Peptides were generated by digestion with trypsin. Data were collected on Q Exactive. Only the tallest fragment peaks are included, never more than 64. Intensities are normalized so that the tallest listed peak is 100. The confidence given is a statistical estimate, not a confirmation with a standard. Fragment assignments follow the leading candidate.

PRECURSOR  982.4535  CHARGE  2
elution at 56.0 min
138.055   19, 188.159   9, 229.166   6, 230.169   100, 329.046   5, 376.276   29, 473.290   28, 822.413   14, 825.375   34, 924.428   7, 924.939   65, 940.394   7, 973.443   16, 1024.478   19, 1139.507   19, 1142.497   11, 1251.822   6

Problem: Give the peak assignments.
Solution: 376.276: y1, 825.375: y4, 940.394: y5, 1142.497: y7, 924.939: y11++, 473.290: b2, 822.413: b5, 1024.478: b7, 1139.507: b8, 973.443: precursor-H2O++, 230.169: intact tag

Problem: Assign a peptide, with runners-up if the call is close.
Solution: DK[+229.1629]YGEMADC[+57.0215]C[+57.0215]EK[+229.1629]
Match probability: 99%
Lower-ranked matches: n/a